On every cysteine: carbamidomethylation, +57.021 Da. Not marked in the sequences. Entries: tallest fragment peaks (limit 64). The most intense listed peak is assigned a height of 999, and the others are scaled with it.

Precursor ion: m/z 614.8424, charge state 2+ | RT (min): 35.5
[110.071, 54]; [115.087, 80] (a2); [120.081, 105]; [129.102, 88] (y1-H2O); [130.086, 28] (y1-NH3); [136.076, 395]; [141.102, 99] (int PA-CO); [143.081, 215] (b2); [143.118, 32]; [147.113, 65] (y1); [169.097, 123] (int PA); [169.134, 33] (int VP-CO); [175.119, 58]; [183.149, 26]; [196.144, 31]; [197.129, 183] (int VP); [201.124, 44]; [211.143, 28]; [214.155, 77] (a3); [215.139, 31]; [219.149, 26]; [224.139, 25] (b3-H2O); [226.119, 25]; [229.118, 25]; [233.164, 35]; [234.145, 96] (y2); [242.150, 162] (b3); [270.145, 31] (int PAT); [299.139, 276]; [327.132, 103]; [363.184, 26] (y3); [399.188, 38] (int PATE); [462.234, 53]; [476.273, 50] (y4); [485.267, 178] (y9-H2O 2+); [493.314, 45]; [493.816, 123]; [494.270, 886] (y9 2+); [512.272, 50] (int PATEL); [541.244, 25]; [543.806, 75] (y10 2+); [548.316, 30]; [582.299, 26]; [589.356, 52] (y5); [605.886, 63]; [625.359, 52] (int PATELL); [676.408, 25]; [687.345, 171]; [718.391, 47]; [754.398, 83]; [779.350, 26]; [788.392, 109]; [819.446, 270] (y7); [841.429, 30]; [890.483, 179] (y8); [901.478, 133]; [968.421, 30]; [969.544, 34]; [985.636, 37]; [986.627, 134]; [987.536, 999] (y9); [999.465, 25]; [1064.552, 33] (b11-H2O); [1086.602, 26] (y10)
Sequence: AAVPATELLESK
Estimated probability: 99%
Formula: C54H93N13O19
Precursor mass error: -0.7 ppm
Precursor neutral mass: 1227.670 Da
Residues the ladder does not order: T6-E7
Probably co-isolated: YYLTPQWEK (2+), giving b2 327.13, y3 462.23, y5 687.35, y6 788.39, y7 901.48

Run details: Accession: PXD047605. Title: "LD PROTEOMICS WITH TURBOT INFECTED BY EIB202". Organism(s): Scophthalmus maximus. Experimental condition: material: liver lipid droplets; time: 48 hours post-injection; treatment: PBS injection (control). Proteins were cut into peptides with trypsin. Fragmentation was carried out by HCD, with Q Exactive HF as the instrument.